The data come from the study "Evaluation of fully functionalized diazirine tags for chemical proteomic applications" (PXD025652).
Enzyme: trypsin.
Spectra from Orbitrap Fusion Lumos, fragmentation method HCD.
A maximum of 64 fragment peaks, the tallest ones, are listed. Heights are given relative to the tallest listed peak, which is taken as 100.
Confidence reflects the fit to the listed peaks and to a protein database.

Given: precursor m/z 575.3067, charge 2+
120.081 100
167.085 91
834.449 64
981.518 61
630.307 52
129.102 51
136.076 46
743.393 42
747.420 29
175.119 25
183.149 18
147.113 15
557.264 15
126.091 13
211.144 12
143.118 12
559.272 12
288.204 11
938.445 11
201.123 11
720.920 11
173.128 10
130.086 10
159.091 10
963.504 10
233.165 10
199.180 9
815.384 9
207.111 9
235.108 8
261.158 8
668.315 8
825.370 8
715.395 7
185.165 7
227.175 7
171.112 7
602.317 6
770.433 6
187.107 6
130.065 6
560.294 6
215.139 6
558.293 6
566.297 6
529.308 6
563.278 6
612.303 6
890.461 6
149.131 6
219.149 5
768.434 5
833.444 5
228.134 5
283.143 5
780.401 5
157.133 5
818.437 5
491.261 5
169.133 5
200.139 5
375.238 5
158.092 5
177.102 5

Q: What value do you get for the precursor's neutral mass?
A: With 1.00728 as the proton mass, (m/z − 1.00728) × 2 = 1148.599 Da.

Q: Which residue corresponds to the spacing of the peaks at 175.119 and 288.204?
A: The difference is 113.085, which corresponds to leucine or isoleucine (L/I), residue mass 113.084.

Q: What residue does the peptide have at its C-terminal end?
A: Residue: arginine (R).

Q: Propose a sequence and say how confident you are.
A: APGWLSYSLR - 99%

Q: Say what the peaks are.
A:
mz,ion
136.076,imm(Y)
158.092,y1-NH3
159.091,imm(W)
175.119,y1
288.204,y2
375.238,y3
491.261,y8++
566.297,p-H2O++
963.504,y8-H2O
981.518,y8

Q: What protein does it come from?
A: Disintegrin and metalloproteinase domain-containing protein 20 (ADAM20, O43506), residues 57 to 66 (shared; other genes: 1).

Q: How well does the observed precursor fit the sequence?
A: The mass error is +0.9 ppm, as the calculated m/z is 575.3062.